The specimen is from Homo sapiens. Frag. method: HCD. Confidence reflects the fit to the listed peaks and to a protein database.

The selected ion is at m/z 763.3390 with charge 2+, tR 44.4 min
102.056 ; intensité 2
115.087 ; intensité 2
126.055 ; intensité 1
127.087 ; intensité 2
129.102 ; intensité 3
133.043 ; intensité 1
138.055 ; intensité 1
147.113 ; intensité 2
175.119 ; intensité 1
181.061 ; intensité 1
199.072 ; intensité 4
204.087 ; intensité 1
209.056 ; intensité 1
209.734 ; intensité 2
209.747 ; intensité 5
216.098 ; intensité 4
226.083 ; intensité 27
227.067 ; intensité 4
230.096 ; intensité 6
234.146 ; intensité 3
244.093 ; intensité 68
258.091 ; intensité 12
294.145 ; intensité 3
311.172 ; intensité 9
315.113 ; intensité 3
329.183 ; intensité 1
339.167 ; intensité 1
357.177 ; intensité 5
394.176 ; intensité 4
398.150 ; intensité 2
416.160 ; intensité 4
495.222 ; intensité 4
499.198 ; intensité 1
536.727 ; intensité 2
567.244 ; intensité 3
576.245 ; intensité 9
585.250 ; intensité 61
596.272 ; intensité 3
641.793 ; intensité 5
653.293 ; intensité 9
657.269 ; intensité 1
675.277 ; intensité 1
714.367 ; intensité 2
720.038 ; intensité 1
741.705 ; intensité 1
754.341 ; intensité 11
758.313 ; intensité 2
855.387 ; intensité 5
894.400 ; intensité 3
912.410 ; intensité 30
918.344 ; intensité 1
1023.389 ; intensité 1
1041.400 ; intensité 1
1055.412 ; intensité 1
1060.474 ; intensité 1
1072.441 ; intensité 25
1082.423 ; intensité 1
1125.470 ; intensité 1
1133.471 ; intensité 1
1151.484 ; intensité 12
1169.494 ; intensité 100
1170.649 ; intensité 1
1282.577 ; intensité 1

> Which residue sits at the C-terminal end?
Lysine, written K.

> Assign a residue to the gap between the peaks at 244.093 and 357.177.
Difference 113.084, in line with leucine or isoleucine (L/I) (residue mass 113.084).

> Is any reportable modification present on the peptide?
Yes, modified as follows: carbamidomethylation on C5 and carbamidomethylation on C12.

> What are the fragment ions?
m/z 147.113: y1
m/z 234.146: y2
m/z 394.176: y3
m/z 495.222: y4
m/z 596.272: y5
m/z 653.293: y6
m/z 754.341: y7
m/z 855.387: y8
m/z 912.410: y9
m/z 1072.441: y10
m/z 536.727: y10^2
m/z 1169.494: y11
m/z 585.250: y11^2
m/z 1282.577: y12
m/z 641.793: y12^2
m/z 244.093: b2
m/z 357.177: b3
m/z 129.102: y1-H2O
m/z 894.400: y9-H2O
m/z 1055.412: y10-NH3
m/z 1151.484: y11-H2O
m/z 576.245: y11-H2O^2
m/z 226.083: b2-H2O
m/z 227.067: b2-NH3
m/z 339.167: b3-H2O
m/z 102.056: a1
m/z 216.098: a2
m/z 329.183: a3
m/z 230.096: internal PC[Carbamidomethyl]-CO
m/z 258.091: internal PC[Carbamidomethyl]
m/z 315.113: internal PC[Carbamidomethyl]G
m/z 416.160: internal PC[Carbamidomethyl]GT
m/z 133.043: imm(C(cam))

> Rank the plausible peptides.
ENIPC[Carbamidomethyl]GTTGTTC[Carbamidomethyl]SK (firm)

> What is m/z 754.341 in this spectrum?
The ion y7 gives the peak at m/z 754.341; it corresponds to the last 7 residues (TGTTCSK), charge 1+.

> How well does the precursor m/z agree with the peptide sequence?
Referenced to the computed m/z of 763.3347, the error is +5.6 ppm.